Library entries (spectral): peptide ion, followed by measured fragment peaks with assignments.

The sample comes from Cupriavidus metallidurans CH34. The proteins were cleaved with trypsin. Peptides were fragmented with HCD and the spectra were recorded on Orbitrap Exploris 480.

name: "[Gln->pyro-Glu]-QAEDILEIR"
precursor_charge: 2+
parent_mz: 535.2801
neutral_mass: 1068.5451
ms2:
  111.808: 10
  120.081: 34
  129.102: 22
  130.050: 10
  133.061: 24
  136.076: 14
  140.932: 8
  143.119: 11
  152.057: 18
  155.081: 29  # a2
  157.134: 10
  158.092: 12  # y1-NH3
  159.092: 16
  175.118: 42  # y1
  180.643: 9
  183.077: 20  # b2
  183.151: 10
  193.097: 21
  245.076: 23  # int(ED)
  288.203: 71  # y2
  312.120: 21  # b3
  396.478: 8
  417.247: 37  # y3
  427.148: 33  # b4
  430.780: 8
  530.328: 100  # y4
  567.354: 9
  591.299: 10
  643.412: 21  # y5
  738.358: 22
  758.445: 22  # y6
Certainty: confident

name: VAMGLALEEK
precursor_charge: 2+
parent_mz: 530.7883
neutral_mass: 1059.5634
ms2:
  113.071: 42
  120.081: 11
  122.081: 15
  127.086: 11
  129.102: 24  # y1-H2O
  130.086: 8  # y1-NH3
  136.076: 33
  143.118: 100  # a2
  144.080: 6
  147.112: 18  # y1
  157.133: 9
  161.074: 32
  171.113: 93  # b2
  175.089: 11
  175.119: 42
  183.112: 13
  185.128: 7
  185.165: 11
  189.069: 43
  199.180: 10
  200.140: 23
  201.122: 9
  215.140: 6
  226.120: 7
  228.134: 22
  239.176: 7
  240.134: 8
  242.150: 18  # int(GLA)
  244.092: 7
  246.090: 14
  249.160: 9
  251.148: 7
  257.131: 10
  258.089: 5
  258.142: 16  # y2-H2O
  259.093: 6
  260.105: 8  # int(AMG)
  276.153: 19  # y2
  280.167: 5
  285.156: 6
  285.201: 10
  286.152: 7
  297.087: 7
  297.195: 6
  302.153: 21  # b3
  303.114: 36
  303.182: 8
  305.112: 11
  317.191: 8
  332.673: 11
  355.233: 6  # int(GLAL)
  359.173: 7  # b4
  360.176: 8
  371.178: 7
  372.176: 22  # int(LEE)
  373.187: 16  # int(AMGL)
  382.211: 5
  387.185: 23  # y3-H2O
  388.198: 10
  389.211: 32
  389.720: 5
  399.185: 7
  400.164: 7
  400.231: 6
  401.171: 9
  405.195: 14  # y3
  414.178: 9
  416.197: 15
  417.198: 53
  418.196: 14
  441.239: 6
  446.236: 21
  482.308: 25
  484.275: 10
  485.261: 37
  502.289: 11
  503.286: 6
  512.273: 9
  513.259: 15
  518.281: 23  # y4
  547.301: 12
  557.319: 5
  559.317: 21
  589.320: 41  # y5
  658.381: 17
  664.338: 6
  696.441: 8
  702.408: 10  # y6
  759.423: 65  # y7
  772.411: 26
  773.399: 13
  787.425: 9
  811.462: 11
  871.481: 9
  872.470: 12
  890.465: 45  # y8
  924.548: 10
  934.462: 9
  961.498: 28  # y9
  1061.624: 7
Certainty: confident